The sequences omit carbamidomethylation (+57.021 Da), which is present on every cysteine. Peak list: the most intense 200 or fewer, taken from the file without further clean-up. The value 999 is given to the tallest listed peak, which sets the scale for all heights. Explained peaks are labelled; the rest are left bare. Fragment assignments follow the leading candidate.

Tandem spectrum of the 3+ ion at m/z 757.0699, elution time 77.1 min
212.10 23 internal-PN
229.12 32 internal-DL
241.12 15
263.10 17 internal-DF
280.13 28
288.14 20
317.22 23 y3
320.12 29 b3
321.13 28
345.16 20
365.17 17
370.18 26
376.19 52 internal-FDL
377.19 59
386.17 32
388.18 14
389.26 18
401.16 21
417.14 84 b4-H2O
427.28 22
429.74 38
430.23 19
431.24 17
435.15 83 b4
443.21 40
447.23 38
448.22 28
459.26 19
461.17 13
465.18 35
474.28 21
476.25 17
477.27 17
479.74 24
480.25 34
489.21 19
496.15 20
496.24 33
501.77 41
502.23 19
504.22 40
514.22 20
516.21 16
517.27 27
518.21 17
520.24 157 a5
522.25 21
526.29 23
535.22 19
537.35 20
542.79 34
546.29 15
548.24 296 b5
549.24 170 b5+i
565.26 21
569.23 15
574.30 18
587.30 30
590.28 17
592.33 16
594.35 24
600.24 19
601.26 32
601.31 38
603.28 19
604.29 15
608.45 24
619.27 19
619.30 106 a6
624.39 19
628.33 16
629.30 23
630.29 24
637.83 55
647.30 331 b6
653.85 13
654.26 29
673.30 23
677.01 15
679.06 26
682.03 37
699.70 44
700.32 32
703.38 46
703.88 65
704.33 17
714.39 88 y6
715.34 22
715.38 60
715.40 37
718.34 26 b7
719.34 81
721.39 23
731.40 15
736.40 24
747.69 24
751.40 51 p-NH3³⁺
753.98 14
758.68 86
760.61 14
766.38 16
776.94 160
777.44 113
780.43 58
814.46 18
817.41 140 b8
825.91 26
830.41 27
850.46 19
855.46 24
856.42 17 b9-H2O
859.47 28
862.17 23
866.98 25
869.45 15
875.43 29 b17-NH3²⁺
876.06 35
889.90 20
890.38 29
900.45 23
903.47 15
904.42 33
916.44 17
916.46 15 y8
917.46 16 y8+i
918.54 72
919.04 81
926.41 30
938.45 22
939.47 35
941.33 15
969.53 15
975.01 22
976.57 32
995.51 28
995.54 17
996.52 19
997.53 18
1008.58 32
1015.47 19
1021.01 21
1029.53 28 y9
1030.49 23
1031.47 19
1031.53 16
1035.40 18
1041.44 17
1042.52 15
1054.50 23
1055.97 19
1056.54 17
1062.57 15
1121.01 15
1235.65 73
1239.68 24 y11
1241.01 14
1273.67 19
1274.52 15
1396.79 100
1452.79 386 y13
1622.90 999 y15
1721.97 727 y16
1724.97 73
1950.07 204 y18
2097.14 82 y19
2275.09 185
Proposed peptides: {"GDFDLVAVGRPLLSDPNWVAK": 0.99}
Modifications: none; Elemental formula: C104H161N27O30; Calculated monoisotopic mass: 2268.1903 Da; Share of listed intensity explained: 51%; Bonds covered: 12 of 20; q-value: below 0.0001; Measured neutral mass: 2268.188 Da; Order not shown by the fragments: G1-D2, G9-R10, P11-L12, S14-D15, P16-W18, V19-K21

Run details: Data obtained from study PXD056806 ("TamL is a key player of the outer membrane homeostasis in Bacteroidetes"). Origin (species): Flavobacterium johnsoniae. Experimental condition: medium: CYE medium. The proteins had been digested by trypsin. MS/MS acquired on timsTOF Pro.